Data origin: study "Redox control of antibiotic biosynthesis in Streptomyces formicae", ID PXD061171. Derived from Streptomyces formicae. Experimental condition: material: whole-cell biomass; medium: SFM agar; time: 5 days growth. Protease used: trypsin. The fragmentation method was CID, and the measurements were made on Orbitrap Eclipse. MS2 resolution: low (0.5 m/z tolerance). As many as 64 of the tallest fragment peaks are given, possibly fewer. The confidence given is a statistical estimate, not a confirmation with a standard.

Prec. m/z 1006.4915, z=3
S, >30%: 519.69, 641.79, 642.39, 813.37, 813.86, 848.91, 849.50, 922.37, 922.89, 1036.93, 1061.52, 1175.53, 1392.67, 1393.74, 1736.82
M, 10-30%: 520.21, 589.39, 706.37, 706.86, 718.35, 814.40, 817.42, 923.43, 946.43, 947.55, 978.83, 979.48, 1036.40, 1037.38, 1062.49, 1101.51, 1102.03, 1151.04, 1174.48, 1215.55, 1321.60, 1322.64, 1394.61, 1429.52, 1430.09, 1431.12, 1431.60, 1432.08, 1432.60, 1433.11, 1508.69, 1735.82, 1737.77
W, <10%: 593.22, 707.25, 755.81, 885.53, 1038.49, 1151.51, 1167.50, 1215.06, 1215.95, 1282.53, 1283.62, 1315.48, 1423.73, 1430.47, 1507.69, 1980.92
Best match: (+304.21)-LREGYDEDEVDAFLDEVEAELTR
Est. probability: 99%
Modified residues: a TMTpro tag on the N-terminus; Explained intensity: 55%; Cleavages seen: 14 of 22; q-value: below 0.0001; Neutral mass: 3016.453 Da; Residues whose order the peaks leave open: L1-D6, A19-E20, L21-R23
Assignments: 589.39 y5+; 718.35 y6+; 817.42 y7+; 946.43 y8+; 1061.52 y9+; 1174.48 y10+; 1321.60 y11+; 1392.67 y12+; 1507.69 y13+; 1735.82 y15+; 519.69 b6++; 1167.50 b7+; 1282.53 b8+; 641.79 b8++; 706.37 b9++; 755.81 b10++; 813.86 b11++; 848.91 b12++; 922.37 b13++; 978.83 b14++; 1036.93 b15++; 1101.51 b16++; 1151.04 b17++; 1215.55 b18++; 1315.48 b20++; 1393.74 b9-H2O+; 947.55 y8+ M+1; 1062.49 y9+ M+1; 1283.62 b8+ M+1; 1322.64 y11+ M+1; 1394.61 b9-H2O+ M+1; 1508.69 y13+ M+1